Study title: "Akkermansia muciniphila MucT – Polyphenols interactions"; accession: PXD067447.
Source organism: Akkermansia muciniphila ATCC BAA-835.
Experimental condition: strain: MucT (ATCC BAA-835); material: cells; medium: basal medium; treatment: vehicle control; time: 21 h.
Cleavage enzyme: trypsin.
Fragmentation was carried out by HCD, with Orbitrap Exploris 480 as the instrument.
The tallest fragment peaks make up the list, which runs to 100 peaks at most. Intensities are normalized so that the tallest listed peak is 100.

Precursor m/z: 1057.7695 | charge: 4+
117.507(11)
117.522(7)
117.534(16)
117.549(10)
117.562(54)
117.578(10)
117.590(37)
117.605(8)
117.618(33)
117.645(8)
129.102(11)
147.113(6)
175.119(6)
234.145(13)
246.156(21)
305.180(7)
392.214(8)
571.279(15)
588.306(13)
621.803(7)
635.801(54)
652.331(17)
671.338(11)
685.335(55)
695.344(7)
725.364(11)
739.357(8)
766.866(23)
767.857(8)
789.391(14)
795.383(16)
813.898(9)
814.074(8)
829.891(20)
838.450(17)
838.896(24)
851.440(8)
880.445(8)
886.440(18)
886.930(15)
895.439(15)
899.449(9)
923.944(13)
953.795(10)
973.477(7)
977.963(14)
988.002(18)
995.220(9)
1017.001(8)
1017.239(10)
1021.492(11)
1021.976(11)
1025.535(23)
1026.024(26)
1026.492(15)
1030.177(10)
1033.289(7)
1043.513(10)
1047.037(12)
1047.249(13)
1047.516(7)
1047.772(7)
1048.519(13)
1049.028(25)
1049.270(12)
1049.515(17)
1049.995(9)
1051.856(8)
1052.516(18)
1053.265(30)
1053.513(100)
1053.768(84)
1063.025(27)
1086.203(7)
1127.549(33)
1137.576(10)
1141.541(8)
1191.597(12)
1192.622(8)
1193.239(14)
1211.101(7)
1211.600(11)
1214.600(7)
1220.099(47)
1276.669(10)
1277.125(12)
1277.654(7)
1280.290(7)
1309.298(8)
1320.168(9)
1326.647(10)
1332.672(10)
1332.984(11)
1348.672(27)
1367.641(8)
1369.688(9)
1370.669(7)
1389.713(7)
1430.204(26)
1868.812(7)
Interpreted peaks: y1 +K at 147.113 | y2 +S at 234.145 | y2 2+ at 117.578 | y3 +A at 305.180 | y4 +S at 392.214 | y6 +PY at 652.331 | y7 +S at 739.357 | y9 +PH at 973.477 | y12 +PYR at 1389.713 | y12 2+ at 695.344 | y14 2+ +ST at 789.391 | y17 2+ +FTE at 977.963 | y19 2+ +GL at 1063.025 | y20 2+ +E at 1127.549 | y21 2+ +K at 1191.597 | y22 2+ +G at 1220.099 | y23 3+ +L at 851.440 | y24 2+ +S at 1320.168 | y24 3+ at 880.445 | y25 2+ +G at 1348.672 | y25 3+ at 899.449 | y26 2+ +Y at 1430.204 | y26 3+ at 953.795 | b4 at 588.306 | b5 +H at 725.364 | b6 +I at 838.450 | b9 +STD at 1141.541 | b9 2+ at 571.279 | b10 2+ +E at 635.801 | b11 +V at 1369.688 | b11 2+ at 685.335 | b12 2+ +Y at 766.866 | b13 2+ +G at 795.383 | b14 2+ +S at 838.896 | b15 2+ +L at 895.439 | b16 2+ +G at 923.944 | b17 2+ +K at 988.002 | b18 2+ +E at 1052.516 | b20 2+ +GL at 1137.576 | b21 2+ +F at 1211.101 | y1-H2O at 129.102 | y22-NH3 2+ at 1211.600 | b14-H2O 2+ at 829.891 | b15-H2O 2+ at 886.440 | b15-NH3 2+ at 886.930 | b18-H2O 2+ at 1043.513 | precursor-H2O 4+ at 1053.265 | precursor-NH3 4+ at 1053.513 | precursor-NH3 4+ 13C at 1053.768
Top candidate: FRFHHISTDEVYGSLGKEGLFTESTPYRPHSPYSASK 99%
Chemical formula: C192H279N51O58; Monoisotopic mass: 4227.0450 Da; Bonds covered: 24 of 36; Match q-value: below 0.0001; Protein match: dTDP-glucose 4,6-dehydratase (Amuc_0209, B2UMA4); Protein positions: 125-161; Species: Akkermansia muciniphila; Precursor neutral mass: 4227.049 Da; Order not shown by the fragments: F1-H4, S7-D9, G19-L20, T22-E23, S24-T25, P26-R28, P29-H30, P32-Y33